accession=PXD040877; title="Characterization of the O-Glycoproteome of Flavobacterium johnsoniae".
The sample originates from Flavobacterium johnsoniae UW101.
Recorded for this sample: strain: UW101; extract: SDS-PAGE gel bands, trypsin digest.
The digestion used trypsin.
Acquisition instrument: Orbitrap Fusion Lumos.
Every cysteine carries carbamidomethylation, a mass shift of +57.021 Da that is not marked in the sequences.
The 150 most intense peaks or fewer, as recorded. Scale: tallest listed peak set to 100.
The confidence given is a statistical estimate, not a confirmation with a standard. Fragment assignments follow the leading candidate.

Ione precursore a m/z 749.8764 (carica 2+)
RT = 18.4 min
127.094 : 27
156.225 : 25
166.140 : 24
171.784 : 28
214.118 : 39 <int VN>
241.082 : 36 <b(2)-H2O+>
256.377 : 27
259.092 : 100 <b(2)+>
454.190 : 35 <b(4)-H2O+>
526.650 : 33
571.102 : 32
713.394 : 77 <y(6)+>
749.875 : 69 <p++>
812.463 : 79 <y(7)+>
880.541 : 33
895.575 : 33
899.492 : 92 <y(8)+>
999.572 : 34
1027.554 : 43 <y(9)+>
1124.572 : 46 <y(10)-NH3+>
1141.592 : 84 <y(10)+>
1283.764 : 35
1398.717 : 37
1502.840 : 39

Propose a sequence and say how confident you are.
EEVNQSVATEHKK
How sure: 99%